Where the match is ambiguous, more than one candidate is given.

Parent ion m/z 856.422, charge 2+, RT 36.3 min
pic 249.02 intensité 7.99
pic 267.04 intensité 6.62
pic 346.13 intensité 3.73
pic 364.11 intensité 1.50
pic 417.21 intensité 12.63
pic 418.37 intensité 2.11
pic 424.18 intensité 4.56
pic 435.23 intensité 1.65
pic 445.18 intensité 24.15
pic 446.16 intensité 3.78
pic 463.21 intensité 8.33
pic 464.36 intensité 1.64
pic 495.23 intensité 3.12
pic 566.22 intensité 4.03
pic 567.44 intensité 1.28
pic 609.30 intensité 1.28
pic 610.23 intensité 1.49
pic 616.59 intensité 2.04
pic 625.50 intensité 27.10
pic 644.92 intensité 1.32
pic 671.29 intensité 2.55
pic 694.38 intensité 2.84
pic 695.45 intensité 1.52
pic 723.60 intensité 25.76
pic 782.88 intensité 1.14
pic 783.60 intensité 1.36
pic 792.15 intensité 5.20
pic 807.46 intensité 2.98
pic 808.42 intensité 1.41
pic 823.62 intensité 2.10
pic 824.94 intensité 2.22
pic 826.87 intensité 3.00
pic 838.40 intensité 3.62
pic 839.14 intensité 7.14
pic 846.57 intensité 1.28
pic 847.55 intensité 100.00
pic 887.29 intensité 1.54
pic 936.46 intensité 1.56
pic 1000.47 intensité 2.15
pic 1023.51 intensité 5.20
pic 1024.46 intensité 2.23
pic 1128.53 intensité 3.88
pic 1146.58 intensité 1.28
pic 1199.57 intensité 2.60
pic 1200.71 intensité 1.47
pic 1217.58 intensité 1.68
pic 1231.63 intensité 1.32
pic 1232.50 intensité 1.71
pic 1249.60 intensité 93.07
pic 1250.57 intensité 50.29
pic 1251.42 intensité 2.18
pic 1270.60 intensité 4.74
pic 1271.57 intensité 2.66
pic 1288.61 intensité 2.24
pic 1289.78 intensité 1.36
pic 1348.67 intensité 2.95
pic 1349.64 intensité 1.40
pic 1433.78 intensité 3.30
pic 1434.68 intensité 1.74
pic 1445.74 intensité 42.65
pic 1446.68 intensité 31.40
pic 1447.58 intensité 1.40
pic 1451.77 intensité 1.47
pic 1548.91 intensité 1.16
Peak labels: 847.55 = parent-H2O++, 1249.60 = y11+, 1250.57 = y11+ iso1, 1445.74 = y13+, 1446.68 = y13+ iso1, 625.50 = y11++, 723.60 = y13++, 445.18 = b4-H2O+, 463.21 = b4+, 249.02 = b2-H2O+, 267.04 = b2+, 1023.51 = y9+, 792.15 = y14++, 1270.60 = b12-H2O+, 424.18 = y3+, 566.22 = y5+, 1128.53 = b10-H2O+, 346.13 = b3-H2O+, 1433.78 = b13-H2O+, 495.23 = y4+, 807.46 = y7+, 1348.67 = y12+, 694.38 = y6+, 1199.57 = b11-H2O+, 671.29 = b6-H2O+, 1288.61 = b12+, 1024.46 = y9+ iso1, 1000.47 = b9-H2O+, 1217.58 = b11+, 464.36 = b4+ iso1, 695.45 = y6+ iso1, 364.11 = b3+, 1200.71 = b11-H2O+ iso1, 808.42 = y7+ iso1, 1349.64 = y12+ iso1, 1289.78 = b12+ iso1
Ranking:
1. EHPVPESEIQAAYNK [very strong]
PTMs: none | Elemental formula: C75H114N20O26 | Theoretical neutral mass: 1710.8213 Da | Cleavages seen: 10 of 14 | Protein: peptidylprolyl isomerase (BAE30_05410, A0A1E7YXN6) | Residues: 105-119 | Species: Acidithiobacillus caldus | Neutral mass: 1710.829 Da

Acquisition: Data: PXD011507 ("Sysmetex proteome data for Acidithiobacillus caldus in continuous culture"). Sample from Acidithiobacillus caldus. Acetone-precipitated proteins dissolved in urea/thiourea, reduced with DTT, alkylated with iodoacetamide, digested with LysC then trypsin, desalted on STAGE tips; nano-LC with a 180 min gradient, Orbitrap MS/MS, positive mode, data-dependent acquisition. Experimental condition: strain: DSM 8584; genome: GCF_000175575.2; setting: axenic continuous culture, 38 °C; medium: Mackintosh basal salt medium with 5 mM potassium tetrathionate, pH 2.0. Proteins were proteolysed with trypsin. Fragmentation was carried out by CID, with LTQ Orbitrap Elite as the instrument. Fragment tolerance: 0.5 m/z.